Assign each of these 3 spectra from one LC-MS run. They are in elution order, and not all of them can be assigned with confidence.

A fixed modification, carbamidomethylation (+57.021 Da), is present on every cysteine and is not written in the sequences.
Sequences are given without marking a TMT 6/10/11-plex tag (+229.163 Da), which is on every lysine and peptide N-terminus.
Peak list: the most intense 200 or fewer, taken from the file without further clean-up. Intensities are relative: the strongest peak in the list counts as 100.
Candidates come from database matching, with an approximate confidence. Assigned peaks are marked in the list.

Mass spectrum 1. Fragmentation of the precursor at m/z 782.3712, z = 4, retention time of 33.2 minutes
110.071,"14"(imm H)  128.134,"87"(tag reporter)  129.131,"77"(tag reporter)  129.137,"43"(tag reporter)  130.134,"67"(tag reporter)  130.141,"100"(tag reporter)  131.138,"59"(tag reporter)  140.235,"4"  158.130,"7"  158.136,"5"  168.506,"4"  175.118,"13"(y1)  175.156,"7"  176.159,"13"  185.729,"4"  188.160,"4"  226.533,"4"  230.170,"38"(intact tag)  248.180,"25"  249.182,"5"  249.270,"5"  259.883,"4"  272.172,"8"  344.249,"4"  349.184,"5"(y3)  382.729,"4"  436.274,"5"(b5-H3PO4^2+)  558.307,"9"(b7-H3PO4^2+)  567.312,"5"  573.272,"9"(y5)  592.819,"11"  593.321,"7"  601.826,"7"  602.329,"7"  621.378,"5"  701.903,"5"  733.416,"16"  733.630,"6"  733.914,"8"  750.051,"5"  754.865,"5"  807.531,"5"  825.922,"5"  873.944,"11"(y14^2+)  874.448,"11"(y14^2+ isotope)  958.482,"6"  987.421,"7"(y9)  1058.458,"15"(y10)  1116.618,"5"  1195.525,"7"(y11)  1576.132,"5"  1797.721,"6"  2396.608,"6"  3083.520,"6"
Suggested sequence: GTKGS[+79.9663]EDS[+79.9663]PPKHAGNNESHSSR, probability 60% / GT[+79.9663]KGSEDS[+79.9663]PPKHAGNNESHSSR, probability 30%
The site of the modification is ambiguous.

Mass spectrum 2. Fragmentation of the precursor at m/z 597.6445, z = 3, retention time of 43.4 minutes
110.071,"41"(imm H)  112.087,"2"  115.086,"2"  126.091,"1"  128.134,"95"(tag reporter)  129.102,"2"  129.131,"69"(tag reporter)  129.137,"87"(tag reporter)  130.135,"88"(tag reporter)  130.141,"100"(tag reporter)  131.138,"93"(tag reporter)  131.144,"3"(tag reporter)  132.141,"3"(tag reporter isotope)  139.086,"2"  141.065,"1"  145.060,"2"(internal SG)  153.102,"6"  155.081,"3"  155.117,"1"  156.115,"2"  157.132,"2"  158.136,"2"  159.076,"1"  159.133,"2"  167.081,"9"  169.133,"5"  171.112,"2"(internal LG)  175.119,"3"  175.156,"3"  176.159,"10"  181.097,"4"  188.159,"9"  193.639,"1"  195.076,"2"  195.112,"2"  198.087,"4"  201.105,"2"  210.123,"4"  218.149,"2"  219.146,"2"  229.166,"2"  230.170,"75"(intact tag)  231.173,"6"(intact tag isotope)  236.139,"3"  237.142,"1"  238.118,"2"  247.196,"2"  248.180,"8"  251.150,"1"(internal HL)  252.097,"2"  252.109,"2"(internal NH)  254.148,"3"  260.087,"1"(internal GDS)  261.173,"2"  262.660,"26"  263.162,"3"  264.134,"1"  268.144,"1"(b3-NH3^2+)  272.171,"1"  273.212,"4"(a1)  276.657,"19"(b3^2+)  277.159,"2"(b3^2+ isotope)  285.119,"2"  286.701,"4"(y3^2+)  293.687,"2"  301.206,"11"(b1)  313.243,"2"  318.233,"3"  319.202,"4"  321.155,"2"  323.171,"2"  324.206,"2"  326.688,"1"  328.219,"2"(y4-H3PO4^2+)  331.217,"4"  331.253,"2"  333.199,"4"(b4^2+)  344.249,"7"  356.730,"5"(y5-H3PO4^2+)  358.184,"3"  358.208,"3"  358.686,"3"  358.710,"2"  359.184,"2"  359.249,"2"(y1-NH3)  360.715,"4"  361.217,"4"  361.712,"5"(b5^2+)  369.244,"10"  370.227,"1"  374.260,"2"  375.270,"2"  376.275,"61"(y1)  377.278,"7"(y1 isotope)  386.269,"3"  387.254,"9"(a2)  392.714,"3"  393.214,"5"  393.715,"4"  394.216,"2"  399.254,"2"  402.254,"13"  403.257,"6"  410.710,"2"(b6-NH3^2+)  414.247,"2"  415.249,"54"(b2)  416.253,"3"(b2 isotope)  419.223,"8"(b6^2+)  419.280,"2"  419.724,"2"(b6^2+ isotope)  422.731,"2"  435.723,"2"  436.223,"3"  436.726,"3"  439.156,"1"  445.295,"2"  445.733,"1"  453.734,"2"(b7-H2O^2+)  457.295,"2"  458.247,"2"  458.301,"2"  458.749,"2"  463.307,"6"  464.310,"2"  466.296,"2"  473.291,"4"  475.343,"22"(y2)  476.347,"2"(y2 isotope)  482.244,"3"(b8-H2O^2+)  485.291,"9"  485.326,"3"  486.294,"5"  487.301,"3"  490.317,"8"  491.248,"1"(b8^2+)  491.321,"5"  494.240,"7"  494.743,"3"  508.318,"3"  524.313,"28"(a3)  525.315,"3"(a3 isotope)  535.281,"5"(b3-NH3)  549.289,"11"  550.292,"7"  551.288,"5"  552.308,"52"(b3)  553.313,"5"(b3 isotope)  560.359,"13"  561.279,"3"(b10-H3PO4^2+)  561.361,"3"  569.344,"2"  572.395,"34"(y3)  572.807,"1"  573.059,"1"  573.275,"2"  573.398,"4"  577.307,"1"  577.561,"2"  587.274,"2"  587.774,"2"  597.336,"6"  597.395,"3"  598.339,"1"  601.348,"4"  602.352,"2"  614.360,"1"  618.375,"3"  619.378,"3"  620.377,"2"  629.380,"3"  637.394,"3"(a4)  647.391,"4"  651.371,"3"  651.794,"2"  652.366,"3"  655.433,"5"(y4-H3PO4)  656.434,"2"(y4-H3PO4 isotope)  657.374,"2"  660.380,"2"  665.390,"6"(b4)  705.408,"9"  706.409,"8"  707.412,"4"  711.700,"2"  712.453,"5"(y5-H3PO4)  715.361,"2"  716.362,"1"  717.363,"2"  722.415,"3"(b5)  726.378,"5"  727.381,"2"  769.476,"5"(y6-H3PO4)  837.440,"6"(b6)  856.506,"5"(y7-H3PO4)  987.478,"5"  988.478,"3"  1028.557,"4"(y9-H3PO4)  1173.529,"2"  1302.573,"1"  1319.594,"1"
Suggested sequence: ANHLGDSGGT[+79.9663]PVK, probability 75% / ANHLGDS[+79.9663]GGTPVK, probability 25%
The site of the modification is ambiguous.

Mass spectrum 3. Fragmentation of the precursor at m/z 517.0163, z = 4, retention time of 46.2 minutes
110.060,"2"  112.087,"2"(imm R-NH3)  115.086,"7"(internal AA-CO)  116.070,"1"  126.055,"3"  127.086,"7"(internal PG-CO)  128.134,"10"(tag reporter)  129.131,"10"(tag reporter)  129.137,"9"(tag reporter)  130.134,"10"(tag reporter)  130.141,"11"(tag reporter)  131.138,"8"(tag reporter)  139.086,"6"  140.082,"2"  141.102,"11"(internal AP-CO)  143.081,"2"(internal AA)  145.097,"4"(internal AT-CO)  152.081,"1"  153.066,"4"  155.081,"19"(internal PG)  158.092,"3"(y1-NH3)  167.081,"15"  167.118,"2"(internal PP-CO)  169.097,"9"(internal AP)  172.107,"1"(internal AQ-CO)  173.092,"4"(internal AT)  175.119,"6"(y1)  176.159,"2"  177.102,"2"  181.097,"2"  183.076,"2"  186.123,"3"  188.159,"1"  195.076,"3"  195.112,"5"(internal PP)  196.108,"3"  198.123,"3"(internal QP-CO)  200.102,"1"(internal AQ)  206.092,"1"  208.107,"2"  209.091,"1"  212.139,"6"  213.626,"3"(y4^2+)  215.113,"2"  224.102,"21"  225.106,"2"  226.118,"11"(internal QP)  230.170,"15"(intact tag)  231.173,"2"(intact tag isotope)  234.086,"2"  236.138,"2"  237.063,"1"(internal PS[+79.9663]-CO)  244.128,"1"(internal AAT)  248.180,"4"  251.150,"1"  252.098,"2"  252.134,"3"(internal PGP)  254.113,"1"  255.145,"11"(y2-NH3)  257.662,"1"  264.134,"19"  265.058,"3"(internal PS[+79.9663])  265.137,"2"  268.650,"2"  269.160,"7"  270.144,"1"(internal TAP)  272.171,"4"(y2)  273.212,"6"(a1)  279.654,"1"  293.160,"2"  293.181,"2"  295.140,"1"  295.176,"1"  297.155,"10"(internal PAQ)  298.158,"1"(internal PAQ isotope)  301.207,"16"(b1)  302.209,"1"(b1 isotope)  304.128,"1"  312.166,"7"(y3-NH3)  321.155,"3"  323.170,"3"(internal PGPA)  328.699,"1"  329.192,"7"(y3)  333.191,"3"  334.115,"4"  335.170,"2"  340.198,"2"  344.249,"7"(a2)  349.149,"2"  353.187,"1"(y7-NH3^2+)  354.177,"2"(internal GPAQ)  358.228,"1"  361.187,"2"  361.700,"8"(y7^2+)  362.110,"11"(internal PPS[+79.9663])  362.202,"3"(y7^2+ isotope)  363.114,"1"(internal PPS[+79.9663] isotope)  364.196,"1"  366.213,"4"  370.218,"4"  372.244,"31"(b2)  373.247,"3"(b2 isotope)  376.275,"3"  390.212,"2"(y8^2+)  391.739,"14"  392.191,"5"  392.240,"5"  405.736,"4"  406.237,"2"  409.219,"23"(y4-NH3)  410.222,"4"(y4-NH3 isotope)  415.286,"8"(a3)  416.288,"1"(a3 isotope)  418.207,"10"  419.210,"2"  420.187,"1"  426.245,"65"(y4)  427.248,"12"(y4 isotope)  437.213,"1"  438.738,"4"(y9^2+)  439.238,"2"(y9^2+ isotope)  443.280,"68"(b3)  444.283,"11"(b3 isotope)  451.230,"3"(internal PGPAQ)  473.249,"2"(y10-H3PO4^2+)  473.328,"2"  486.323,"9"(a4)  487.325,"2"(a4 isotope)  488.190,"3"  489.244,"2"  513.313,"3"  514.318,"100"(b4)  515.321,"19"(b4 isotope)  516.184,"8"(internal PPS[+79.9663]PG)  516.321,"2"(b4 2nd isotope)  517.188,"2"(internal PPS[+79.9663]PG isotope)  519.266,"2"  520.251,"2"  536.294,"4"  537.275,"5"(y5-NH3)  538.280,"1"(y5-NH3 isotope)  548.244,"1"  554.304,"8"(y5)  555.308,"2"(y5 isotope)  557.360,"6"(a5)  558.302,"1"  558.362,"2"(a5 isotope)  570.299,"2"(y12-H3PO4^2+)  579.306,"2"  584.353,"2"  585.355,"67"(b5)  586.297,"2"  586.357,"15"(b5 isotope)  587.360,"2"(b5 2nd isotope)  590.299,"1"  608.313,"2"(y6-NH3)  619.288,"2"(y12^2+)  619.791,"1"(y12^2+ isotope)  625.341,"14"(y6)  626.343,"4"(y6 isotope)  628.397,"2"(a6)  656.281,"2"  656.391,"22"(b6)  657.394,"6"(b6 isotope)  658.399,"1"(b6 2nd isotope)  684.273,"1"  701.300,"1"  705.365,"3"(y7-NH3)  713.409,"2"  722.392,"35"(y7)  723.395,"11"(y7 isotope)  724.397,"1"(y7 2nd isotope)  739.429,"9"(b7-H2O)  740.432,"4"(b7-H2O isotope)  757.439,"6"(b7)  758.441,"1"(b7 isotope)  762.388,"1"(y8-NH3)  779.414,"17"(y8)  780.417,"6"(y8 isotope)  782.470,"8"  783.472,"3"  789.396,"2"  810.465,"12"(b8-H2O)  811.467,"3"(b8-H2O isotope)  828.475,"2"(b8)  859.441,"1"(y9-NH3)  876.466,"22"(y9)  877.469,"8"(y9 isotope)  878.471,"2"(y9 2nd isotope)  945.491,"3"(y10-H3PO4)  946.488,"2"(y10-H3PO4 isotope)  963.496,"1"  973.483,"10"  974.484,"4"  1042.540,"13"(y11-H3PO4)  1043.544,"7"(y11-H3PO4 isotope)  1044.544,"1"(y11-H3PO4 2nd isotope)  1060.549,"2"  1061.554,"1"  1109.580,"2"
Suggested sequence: AAAAAATAPPS[+79.9663]PGPAQPGPR, probability 98%

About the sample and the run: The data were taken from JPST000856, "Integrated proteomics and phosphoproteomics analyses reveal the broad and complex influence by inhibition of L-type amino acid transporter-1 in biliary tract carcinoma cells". Source species: Homo sapiens. The sample: strain: KKU-100; material: biliary tract cancer cells; extract: IMAC phosphopeptide enrichment. Protease: trypsin. The mass spectrometer was Q Exactive.